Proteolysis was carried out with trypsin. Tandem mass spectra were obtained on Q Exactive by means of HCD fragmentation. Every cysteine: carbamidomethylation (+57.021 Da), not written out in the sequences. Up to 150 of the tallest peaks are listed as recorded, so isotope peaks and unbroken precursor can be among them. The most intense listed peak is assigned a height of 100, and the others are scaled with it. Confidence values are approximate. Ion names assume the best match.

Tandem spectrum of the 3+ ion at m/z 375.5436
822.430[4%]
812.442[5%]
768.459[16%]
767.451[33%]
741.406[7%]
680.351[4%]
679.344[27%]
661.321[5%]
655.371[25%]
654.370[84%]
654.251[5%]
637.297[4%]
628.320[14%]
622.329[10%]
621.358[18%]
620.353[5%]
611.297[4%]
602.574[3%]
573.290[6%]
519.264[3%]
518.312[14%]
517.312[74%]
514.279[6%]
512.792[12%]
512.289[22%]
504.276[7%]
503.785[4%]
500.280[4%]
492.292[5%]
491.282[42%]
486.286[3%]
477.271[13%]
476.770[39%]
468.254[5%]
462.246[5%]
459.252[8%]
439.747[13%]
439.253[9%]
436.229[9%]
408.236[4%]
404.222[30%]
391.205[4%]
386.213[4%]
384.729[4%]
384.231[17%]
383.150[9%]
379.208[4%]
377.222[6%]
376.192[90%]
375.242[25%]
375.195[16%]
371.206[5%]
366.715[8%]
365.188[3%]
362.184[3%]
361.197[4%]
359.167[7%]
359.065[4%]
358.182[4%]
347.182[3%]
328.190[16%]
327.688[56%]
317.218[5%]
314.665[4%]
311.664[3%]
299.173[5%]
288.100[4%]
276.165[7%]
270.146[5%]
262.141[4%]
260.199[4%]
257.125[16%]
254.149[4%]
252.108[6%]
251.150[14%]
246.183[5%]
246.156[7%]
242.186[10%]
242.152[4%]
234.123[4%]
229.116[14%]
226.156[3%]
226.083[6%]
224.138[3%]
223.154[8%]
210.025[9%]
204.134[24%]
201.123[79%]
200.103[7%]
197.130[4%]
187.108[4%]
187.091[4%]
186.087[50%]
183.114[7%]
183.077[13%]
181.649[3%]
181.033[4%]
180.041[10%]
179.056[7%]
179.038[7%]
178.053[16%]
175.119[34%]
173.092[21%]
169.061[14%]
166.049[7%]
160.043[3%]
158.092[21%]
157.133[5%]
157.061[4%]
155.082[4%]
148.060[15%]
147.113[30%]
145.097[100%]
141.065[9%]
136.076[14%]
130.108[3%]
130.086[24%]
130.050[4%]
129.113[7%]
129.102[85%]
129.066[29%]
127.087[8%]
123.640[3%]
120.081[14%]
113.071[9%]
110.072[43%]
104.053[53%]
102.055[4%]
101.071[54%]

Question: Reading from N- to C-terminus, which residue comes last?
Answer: R, that is, arginine.

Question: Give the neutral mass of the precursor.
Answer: 1123.609 Da, from (m/z − 1.00728) × 3.

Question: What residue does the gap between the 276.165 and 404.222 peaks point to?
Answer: Delta = 128.057; match: glutamine (Q) (residue mass 128.059).

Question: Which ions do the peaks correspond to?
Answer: y(1) 175.119, y(2) 276.165, y(3) 404.222, y(4) 517.312, y(5) 654.370, y(5)(2+) 327.688, y(6) 767.451, y(6)(2+) 384.231, y(7)(3+) 299.173, y(8)(2+) 476.770, y(9)(2+) 512.289, b(2) 173.092, y(1)-NH3 158.092, y(3)-H2O 386.213, y(4)-NH3 500.280, y(7)-H2O(2+) 439.253, y(7)-NH3(2+) 439.747, y(8)-NH3(2+) 468.254, b(2)-H2O 155.082, a(2) 145.097, internal AGQ 257.125, internal QLH 379.208, internal GQLH 436.229, internal QLHL 492.292, Imm-Q 101.071, Imm-H 110.072, Imm-R 129.113, y(5)(2+) isotope 328.190, y(6)(2+) isotope 384.729, y(8)(2+) isotope 477.271, y(9)(2+) isotope 512.792, y(4) isotope 518.312, y(5) isotope 655.371, y(6) isotope 768.459

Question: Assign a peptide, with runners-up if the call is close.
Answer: TAGQLHLQTR (99%)